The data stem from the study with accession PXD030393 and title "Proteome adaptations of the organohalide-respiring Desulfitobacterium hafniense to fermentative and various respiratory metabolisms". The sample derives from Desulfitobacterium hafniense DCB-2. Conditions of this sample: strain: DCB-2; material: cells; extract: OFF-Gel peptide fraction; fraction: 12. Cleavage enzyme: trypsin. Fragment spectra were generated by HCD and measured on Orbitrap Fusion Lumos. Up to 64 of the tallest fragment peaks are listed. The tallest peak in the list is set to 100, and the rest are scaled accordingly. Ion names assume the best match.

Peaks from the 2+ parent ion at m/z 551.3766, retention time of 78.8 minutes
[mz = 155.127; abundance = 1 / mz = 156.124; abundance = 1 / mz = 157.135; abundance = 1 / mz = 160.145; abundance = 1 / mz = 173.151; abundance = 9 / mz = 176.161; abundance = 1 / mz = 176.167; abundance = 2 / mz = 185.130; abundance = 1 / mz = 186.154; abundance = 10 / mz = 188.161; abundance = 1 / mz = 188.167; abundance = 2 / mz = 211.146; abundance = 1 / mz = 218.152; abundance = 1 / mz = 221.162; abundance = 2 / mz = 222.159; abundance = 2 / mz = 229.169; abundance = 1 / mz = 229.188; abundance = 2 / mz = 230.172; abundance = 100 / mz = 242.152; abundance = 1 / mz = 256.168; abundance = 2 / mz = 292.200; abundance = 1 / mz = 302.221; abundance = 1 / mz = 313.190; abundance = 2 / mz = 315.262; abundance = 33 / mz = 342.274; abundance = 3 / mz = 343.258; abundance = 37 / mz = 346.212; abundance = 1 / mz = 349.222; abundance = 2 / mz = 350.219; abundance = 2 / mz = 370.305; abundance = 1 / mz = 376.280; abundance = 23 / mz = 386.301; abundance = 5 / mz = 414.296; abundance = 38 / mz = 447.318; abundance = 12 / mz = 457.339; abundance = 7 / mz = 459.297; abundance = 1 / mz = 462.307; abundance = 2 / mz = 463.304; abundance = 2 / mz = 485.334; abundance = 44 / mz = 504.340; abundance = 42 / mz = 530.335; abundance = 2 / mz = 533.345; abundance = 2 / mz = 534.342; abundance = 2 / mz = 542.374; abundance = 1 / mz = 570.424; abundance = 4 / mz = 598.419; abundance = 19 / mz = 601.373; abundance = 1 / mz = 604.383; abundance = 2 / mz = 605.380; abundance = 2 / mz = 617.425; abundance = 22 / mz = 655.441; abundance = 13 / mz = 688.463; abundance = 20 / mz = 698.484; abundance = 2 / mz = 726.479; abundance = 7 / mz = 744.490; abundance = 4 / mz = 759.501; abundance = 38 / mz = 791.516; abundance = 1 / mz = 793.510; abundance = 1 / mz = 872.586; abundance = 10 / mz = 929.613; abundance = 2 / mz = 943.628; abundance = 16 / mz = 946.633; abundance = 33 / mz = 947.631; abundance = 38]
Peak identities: y1 at 376.280; y2 at 447.318; y3 at 504.340; y4 at 617.425; y5 at 688.463; y6 at 759.501; b1 at 343.258; b2 at 414.296; b3 at 485.334; b4 at 598.419; b5 at 655.441; b6 at 726.479; a1 at 315.262; a2 at 386.301; a3 at 457.339; a4 at 570.424; a6 at 698.484; p-H2O^2+ at 542.374; internal-AL-CO at 157.135; internal-AL at 185.130; internal-ALG at 242.152; internal-AAL at 256.168; internal-AALG at 313.190; whole tag at 230.172
Candidate sequences: {"[TMT6plex]-IAALGAK[TMT6plex]": 0.99}
Precursor mass error: +5.7 ppm; Intensity explained: 73%; Protein match: Sulfite reductase, dissimilatory-type beta subunit (Dhaf_0253, B8G0Q2); Position in protein: 100-106; Taxon: Desulfitobacterium hafniense; Measured neutral mass: 1100.739 Da; Peptide ends: one end was not made by the enzyme; Residues the ladder does not order: none